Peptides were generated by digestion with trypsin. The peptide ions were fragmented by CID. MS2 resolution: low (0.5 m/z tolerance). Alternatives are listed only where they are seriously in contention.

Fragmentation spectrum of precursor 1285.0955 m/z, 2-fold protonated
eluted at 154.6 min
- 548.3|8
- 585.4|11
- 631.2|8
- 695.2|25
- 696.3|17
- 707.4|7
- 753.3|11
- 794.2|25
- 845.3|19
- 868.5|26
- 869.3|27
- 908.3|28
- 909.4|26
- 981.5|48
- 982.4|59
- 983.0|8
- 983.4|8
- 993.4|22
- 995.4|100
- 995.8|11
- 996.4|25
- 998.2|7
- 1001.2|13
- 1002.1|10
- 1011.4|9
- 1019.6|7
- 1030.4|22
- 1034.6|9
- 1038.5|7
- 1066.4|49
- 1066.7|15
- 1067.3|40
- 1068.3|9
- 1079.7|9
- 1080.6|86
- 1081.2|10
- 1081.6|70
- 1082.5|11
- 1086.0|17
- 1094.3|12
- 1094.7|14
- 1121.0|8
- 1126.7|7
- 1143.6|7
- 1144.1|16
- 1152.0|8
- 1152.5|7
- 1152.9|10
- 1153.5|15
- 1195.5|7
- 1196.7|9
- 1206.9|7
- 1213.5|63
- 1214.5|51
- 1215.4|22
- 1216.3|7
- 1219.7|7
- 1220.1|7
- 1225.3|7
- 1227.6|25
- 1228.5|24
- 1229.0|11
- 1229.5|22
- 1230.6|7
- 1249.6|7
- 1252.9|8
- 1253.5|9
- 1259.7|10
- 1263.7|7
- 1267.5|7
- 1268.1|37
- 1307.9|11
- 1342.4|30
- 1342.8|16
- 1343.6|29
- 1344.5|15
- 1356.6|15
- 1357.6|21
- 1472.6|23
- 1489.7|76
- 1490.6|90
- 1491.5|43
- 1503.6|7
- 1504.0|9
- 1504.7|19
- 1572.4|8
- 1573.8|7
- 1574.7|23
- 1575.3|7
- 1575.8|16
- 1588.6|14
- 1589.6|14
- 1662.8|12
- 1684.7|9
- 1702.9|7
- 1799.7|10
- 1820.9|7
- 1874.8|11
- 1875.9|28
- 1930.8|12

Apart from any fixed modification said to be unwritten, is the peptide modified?
Yes, it has acetylation on the N-terminus and oxidation on M18.

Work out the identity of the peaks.
548.3 is y4; 695.2 is y5 +M[Oxidation]; 794.2 is y6 +V; 908.3 is y7 +N; 995.4 is y8 +S; 1066.4 is y9 +A; 1213.5 is y10 +F; 1342.4 is y11 +E; 1489.7 is y12 +F; 1588.6 is y13 +V; 1930.8 is y16 +NDL; 1143.6 is y19++ +VQQ; 753.3 is b7; 868.5 is b8 +D; 981.5 is b9 +L; 1080.6 is b10 +V; 1227.6 is b11 +F; 1356.6 is b12 +E; 1503.6 is b13 +F; 1574.7 is b14 +A; 1874.8 is b17 +SNV; 1195.5 is y10-H2O; 1684.7 is y14-NH3; 1219.7 is y21-H2O++; 1214.5 is y10 isotope; 1228.5 is b11 isotope; 1589.6 is y13 isotope

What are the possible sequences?
[Acetyl]-AAVVQQNDLVFEFASNVM[Oxidation]EDER
Confidence in the match: high